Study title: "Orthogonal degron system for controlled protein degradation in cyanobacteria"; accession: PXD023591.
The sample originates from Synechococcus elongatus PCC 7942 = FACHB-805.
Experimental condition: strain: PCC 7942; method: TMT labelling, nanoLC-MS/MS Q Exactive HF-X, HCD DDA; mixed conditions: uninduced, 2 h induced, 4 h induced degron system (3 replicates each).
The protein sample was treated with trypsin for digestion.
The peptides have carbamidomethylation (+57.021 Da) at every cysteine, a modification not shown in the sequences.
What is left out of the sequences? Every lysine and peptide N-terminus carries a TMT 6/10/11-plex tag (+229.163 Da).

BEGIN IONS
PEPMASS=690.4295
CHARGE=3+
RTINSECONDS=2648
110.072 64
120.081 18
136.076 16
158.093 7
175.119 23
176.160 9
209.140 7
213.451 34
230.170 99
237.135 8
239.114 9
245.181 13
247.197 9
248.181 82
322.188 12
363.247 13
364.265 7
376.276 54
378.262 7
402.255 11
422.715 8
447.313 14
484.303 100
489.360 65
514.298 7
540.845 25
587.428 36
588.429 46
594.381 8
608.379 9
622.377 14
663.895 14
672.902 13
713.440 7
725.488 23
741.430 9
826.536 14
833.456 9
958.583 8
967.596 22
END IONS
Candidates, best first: {"KPAPDIYTHVLK": "99%"}
PTMs: only the fixed ones
Molecular formula: C89[13C]12H164N19[15N]3O23
Precursor error: +0.6 ppm
Matched intensity: 70%
Backbone bonds with an ion: 9 of 11
From protein: HAD-superfamily hydrolase subfamily IA, variant 3 (Synpcc7942_1885, Q31M04)
Location: 159-170
Neutral mass: 2068.267 Da
Residues the ladder does not order: P2-A3, P4-D5
Ions assigned: {"484.303": "b5²⁺", "230.170": "intact tag", "489.360": "y2", "110.072": "immonium H", "376.276": "y1", "588.429": "y3", "587.428": "b1", "540.845": "b6²⁺", "725.488": "y4", "967.596": "b5", "136.076": "immonium Y", "663.895": "b8-H2O²⁺", "826.536": "y5", "622.377": "b7²⁺", "363.247": "y4²⁺", "672.902": "b8²⁺", "245.181": "y2²⁺", "239.114": "int(TH)", "741.430": "b9²⁺", "237.135": "int(HV)", "209.140": "int(HV-CO)", "378.262": "b3²⁺"}